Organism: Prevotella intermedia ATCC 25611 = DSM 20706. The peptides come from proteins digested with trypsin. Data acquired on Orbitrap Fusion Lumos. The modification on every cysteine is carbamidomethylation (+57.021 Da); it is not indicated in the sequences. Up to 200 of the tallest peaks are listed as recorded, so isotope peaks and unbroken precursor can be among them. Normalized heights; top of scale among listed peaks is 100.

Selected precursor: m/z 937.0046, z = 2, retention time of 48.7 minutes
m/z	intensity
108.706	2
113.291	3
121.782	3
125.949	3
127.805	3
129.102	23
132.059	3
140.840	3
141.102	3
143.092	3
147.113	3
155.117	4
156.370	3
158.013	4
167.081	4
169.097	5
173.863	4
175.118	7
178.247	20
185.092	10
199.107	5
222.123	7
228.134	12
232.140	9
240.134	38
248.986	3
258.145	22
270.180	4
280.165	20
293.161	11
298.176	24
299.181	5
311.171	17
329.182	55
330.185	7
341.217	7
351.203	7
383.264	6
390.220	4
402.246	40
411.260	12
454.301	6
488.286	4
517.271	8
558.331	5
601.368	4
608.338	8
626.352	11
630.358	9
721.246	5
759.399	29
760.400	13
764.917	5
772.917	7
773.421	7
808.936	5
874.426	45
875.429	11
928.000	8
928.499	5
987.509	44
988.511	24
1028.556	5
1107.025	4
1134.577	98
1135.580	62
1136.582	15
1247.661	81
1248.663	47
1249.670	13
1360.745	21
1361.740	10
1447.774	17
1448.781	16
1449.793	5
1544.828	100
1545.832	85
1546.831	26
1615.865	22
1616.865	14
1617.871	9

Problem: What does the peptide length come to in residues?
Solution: 17 residues.

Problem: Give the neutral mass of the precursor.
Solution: By the relation M = (m/z − 1.00728) × 2, M is 1871.995 Da.

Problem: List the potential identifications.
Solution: EKAPSIIFIDEIDAVGR
Estimated probability: 0.99
Runners-up: -

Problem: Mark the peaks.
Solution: 141.102 int AP-CO | 167.081 int PS-H2O | 169.097 int AP | 175.118 y1 | 185.092 int PS | 228.134 int AVG | 232.140 y2 | 240.134 b2-H2O | 258.145 b2 | 280.165 int PSI-H2O | 298.176 int PSI | 299.181 int PSI 13C | 311.171 b3-H2O | 329.182 b3 | 330.185 b3 13C | 402.246 y4 | 411.260 int PSII | 517.271 y5 | 558.331 int PSIIF | 608.338 b6-H2O | 626.352 b6 | 630.358 y6 | 759.399 y7 | 760.400 y7 13C | 772.917 y14(2+) | 773.421 y14(2+) 13C | 874.426 y8 | 875.429 y8 13C | 928.000 parent-H2O(2+) | 928.499 parent-H2O(2+) 13C | 987.509 y9 | 988.511 y9 13C | 1134.577 y10 | 1135.580 y10 13C | 1136.582 y10 13C2 | 1247.661 y11 | 1248.663 y11 13C | 1249.670 y11 13C2 | 1360.745 y12 | 1361.740 y12 13C | 1447.774 y13 | 1448.781 y13 13C | 1449.793 y13 13C2 | 1544.828 y14 | 1545.832 y14 13C | 1546.831 y14 13C2 | 1615.865 y15 | 1616.865 y15 13C | 1617.871 y15 13C2

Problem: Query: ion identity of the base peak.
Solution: It is y14 at m/z 1544.828: the last 14 residues (PSIIFIDEIDAVGR), charge 1+.

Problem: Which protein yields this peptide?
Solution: ATP-dependent zinc metalloprotease FtsH (ftsH, A0A2G9IGA4), residues 283 to 299.

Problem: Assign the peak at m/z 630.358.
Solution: At m/z 630.358: y6, corresponding to the last 6 residues (IDAVGR), charge 1+.

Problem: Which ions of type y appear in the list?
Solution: y1, y2, y4, y5, y6, y7, y8, y9, y10, y11, y12, y13, y14 and y15.